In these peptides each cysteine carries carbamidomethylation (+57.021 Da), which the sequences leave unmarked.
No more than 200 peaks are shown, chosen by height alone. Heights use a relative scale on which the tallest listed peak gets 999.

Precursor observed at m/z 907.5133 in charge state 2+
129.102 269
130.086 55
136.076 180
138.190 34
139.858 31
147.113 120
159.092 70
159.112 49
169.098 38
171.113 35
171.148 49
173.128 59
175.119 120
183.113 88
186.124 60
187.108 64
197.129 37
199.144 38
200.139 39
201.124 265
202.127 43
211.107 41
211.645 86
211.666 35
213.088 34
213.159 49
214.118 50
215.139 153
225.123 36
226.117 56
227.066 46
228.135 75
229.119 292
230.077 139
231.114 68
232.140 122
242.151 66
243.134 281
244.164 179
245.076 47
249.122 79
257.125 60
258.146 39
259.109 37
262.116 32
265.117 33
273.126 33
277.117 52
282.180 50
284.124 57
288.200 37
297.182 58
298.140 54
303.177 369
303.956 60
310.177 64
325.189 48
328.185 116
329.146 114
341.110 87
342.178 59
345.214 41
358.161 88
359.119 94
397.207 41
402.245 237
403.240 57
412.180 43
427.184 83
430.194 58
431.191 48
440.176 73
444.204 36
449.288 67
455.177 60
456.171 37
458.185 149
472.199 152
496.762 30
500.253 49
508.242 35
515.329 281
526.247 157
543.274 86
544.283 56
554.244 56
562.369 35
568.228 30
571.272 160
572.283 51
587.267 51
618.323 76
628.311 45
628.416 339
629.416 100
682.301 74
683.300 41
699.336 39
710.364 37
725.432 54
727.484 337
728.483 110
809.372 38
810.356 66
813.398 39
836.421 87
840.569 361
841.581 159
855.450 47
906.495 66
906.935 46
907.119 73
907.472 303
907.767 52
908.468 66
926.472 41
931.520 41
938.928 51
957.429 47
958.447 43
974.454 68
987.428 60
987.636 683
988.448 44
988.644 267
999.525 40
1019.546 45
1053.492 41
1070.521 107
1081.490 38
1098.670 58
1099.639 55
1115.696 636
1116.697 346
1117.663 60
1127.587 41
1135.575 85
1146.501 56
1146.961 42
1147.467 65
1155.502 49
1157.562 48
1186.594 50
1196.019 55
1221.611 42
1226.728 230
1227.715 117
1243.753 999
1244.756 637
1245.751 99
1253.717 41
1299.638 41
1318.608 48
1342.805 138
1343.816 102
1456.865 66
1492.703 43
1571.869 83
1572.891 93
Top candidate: IEDNVQQFLVLLVAGR
How sure: near certain, 99%
Modifications: none; Molecular formula: C82H136N22O24; Backbone bonds with an ion: 14 of 15
Identified fragments: 171.113 [internal-VA], 175.119 [y1], 186.124 [internal-NV-CO], 200.139 [internal-VQ-CO], 213.159 [internal-LV], 214.118 [internal-NV], 215.139 [a2], 225.123 [b2-H2O], 227.066 [internal-ED-H2O], 228.135 [internal-VQ], 230.077 [internal-DN], 232.140 [y2], 243.134 [b2], 245.076 [internal-ED], 257.125 [internal-QQ], 303.177 [y3], 329.146 [internal-DNV], 341.110 [internal-EDN-H2O], 342.178 [internal-NVQ], 358.161 [b3], 359.119 [internal-EDN], 402.245 [y4], 455.177 [b4-NH3], 458.185 [internal-EDNV], 472.199 [b4], 515.329 [y5], 543.274 [a5], 554.244 [b5-NH3], 571.272 [b5], 628.416 [y6], 629.416 [y6 M+1], 682.301 [b6-NH3], 683.300 [b6-NH3 M+1], 699.336 [b6], 727.484 [y7], 728.483 [y7 M+1], 809.372 [b7-H2O], 810.356 [b7-NH3], 840.569 [y8], 957.429 [b8-NH3], 974.454 [b8], 987.636 [y9], 988.644 [y9 M+1], 1070.521 [b9-NH3], 1098.670 [y10-NH3], 1115.696 [y10], 1116.697 [y10 M+1], 1186.594 [b10], 1226.728 [y11-NH3], 1243.753 [y11], 1244.756 [y11 M+1], 1245.751 [y11 M+2], 1342.805 [y12], 1343.816 [y12 M+1], 1456.865 [y13]
Likely also present: HVLVLYNCQLDMTGEISFQAANAK [z=3] - 147.113 [y1], 449.288 [b4], 562.369 [b5], 725.432 [b6], 836.421 [y8], 1135.575 [y11]

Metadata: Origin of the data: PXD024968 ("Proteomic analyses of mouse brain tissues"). Species: Mus musculus. Proteins were subjected to digestion with trypsin. The instrument in this experiment was Q Exactive HF; ions were fragmented by HCD.